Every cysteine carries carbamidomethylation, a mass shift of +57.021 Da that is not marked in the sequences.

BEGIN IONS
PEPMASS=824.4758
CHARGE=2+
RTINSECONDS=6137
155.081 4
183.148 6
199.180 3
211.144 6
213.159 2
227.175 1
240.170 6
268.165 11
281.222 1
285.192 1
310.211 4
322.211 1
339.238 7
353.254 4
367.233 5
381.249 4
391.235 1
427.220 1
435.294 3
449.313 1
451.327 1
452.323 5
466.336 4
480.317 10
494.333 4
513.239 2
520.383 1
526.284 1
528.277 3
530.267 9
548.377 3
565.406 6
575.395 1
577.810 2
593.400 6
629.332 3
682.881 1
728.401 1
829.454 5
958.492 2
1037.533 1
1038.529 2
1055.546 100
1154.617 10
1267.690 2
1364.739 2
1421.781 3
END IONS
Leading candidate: LLGPIVPETVVPNGSR
P(correct): 99%
Other contenders: none
Chemical formula: C74H126N20O22
Calculated monoisotopic mass: 1646.9356 Da
Precursor mass error: +0.9 ppm
Explained intensity: 84%
Backbone bonds with an ion: 10 of 15
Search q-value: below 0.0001
Source protein: 2-methylcitrate dehydratase (prpD, A0ABM5LYS3)
Location: 58-73
Neutral mass: 1646.937 Da
Order not fixed by the main ion series: P12-R16
Ions assigned:
int GP	155.081
int PI-CO	183.148
a2	199.180
int PI	211.144
int IV	213.159
b2	227.175
int LGP	268.165
int PIV	310.211
a4	353.254
int GPIV	367.233
b4	381.249
int VPET	427.220
a5	466.336
b5	494.333
y5-NH3	513.239
int PETVV	526.284
y10²⁺	528.277
y5	530.267
a6	565.406
b6-H2O	575.395
y11²⁺	577.810
b6	593.400
y6	629.332
y13²⁺	682.881
y7	728.401
y8	829.454
y9	958.492
y10-H2O	1037.533
y10-NH3	1038.529
y10	1055.546
y11	1154.617
y12	1267.690
y13	1364.739
y14	1421.781

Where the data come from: In terms of species, the sample is from Bacillus atrophaeus ATCC 9372. Recorded for this sample: strain: ATCC 9372; material: spores; extract: SDS-PAGE single band, trypsin digest. Peptides were generated by digestion with trypsin. The mass spectrometer was Q Exactive HF.